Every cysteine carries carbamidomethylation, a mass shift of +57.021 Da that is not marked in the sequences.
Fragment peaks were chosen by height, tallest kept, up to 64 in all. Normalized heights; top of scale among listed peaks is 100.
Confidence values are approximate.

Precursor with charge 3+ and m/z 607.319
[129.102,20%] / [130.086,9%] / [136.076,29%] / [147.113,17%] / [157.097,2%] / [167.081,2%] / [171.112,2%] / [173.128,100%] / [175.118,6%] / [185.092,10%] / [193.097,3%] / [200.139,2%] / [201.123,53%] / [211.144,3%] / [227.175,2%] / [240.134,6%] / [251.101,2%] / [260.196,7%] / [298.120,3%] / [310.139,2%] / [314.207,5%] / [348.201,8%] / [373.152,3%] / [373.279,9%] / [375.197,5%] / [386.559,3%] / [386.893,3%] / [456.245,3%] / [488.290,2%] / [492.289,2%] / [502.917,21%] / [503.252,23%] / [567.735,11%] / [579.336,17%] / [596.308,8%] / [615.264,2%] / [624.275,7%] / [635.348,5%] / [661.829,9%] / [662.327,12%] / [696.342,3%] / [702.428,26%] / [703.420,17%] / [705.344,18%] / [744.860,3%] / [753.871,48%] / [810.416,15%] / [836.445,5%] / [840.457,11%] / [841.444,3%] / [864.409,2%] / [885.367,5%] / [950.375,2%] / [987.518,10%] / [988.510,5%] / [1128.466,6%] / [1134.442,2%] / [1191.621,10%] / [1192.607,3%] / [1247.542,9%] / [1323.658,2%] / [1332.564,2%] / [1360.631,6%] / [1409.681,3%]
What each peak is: 147.11 y1 +K, 260.20 y2 +I, 373.28 y3 +L, 840.46 y7, 987.52 y8 +F, 1191.62 y10 +GF, 596.31 y10++, 661.83 y11++ +M, 1409.68 y12 +S, 705.34 y12++, 753.87 y13++ +P, 502.92 y13+++, 810.42 y14++ +L, 201.12 b2 +SI, 314.21 b3 +L, 129.10 y1-H2O, 130.09 y1-NH3, 696.34 y12-H2O++, 744.86 y13-H2O++, 173.13 a2, 157.10 internal PS-CO, 167.08 internal PS-H2O, 185.09 internal PS, 211.14 internal LP, 227.18 internal IL, 373.15 internal PSMG, 503.25 y13+++ iso1, 662.33 y11++ iso1
Candidate: SILPSMGFFHNTDLIK [very strong]
Modifications: none
Elemental formula: C84H130N20O23S
Theoretical neutral mass: 1818.9338 Da
Intensity explained: 66%
Backbone bonds with an ion: 10 of 15
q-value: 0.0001
From protein: Uncharacterized protein (NEZAVI_LOCUS11039, A0A9P0MP64)
Protein positions: 460-475
Taxon: Nezara viridula
Precursor neutral mass: 1818.935 Da
Residues whose order the peaks leave open: S1-I2, G7-F8, H10-D13

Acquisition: Sample organism: Nezara viridula. Conditions of this sample: material: salivary glands; sex and stage: mature female; extract: soluble protein extract, trypsin digest. Proteolytic enzyme: trypsin. Spectra were acquired on Q Exactive Plus.